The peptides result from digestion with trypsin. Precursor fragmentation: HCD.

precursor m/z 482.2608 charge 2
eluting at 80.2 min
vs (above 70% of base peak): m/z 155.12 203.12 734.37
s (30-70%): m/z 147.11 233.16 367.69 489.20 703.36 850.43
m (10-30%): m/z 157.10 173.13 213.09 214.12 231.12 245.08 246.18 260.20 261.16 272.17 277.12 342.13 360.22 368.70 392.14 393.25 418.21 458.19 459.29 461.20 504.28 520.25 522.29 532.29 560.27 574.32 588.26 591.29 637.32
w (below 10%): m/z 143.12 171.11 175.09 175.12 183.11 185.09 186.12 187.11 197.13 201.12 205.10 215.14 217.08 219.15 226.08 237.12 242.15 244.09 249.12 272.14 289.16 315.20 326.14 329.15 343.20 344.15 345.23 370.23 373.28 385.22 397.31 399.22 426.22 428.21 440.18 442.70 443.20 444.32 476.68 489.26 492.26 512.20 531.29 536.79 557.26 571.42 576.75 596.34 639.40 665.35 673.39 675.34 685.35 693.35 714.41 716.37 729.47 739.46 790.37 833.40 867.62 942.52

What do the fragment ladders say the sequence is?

Precursor m/z 482.2608, charge 2+, neutral mass 962.507 Da.

y ladder, starting at 19.018 for water plus a proton, read from the C-terminus:
y1 147.11: +128.09 = K
y2 246.18: +99.07 = V
y3 360.22: +114.04 = N
y4 459.29: +99.07 = V
y5 574.32: +115.03 = D
y6 703.36: +129.04 = E
y7 850.43: +147.07 = F
The last y ion falls 113.08 short of MH+, which corresponds to L/I

The matched sequence, LFEDVNVK, has a theoretical mass of 962.507 Da. Note that the steps do not separate L from I.

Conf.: high
Ions assigned: 147.11 -> y1 | 233.16 -> a2 | 246.18 -> y2 | 261.16 -> b2 | 326.14 -> int. EDV-18 | 329.15 -> int. DVN | 343.20 -> y3-17 | 344.15 -> int. EDV | 360.22 -> y3 | 392.14 -> int. FED | 428.21 -> int. DVNV | 458.19 -> int. EDVN | 459.29 -> y4 | 574.32 -> y5 | 685.35 -> y6-18 | 703.36 -> y6 | 833.40 -> y7-17 | 850.43 -> y7
Likely interfering peptide: VMPDEFVK (2+, m/z 482.74): 231.12 -> b2 | 393.25 -> y3 | 522.29 -> y4 | 637.32 -> y5 | 734.37 -> y6